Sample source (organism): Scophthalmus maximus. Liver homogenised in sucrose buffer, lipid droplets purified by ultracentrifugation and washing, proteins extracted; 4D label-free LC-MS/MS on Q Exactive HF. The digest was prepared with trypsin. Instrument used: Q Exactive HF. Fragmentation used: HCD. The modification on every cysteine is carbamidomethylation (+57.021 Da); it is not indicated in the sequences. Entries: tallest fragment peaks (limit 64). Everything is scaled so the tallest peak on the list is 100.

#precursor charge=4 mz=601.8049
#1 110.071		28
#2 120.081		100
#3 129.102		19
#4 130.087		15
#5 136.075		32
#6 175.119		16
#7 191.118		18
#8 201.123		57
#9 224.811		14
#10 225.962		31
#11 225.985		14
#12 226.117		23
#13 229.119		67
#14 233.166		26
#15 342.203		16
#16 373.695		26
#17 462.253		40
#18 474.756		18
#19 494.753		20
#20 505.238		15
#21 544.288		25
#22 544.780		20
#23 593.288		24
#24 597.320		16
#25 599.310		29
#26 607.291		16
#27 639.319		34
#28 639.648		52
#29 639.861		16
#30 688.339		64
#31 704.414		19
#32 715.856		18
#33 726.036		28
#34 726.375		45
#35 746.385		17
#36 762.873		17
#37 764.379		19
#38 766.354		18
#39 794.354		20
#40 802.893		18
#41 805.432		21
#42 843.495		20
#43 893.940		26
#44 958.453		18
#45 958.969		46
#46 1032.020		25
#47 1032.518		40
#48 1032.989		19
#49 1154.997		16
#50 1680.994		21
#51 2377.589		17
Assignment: LDLFEISRPTEDLEFHGVMR, almost certain, 99%
Mods: none | Chemical formula: C107H166N28O33S | Calculated mass: 2403.1893 Da | Share of listed intensity explained: 56% | Backbone bonds with an ion: 10 of 19 | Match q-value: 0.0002 | Residues the ladder does not order: I6-D12, L13-E14, G17-M19
Labelled peaks:
* 110.07 = immonium H
* 120.08 = immonium F
* 175.12 = y1
* 201.12 = a2
* 229.12 = b2
* 342.20 = b3
* 373.70 = y6++
* 462.25 = y4
* 494.75 = y8++
* 544.78 = y18++++
* 599.31 = y5
* 639.32 = y16+++
* 639.65 = y16+++ M+1
* 688.34 = y17+++
* 726.04 = y18+++
* 726.38 = y18+++ M+1
* 746.39 = y6
* 764.38 = y19+++
* 893.94 = y15++
* 1032.02 = y17++
* 1032.52 = y17++ M+1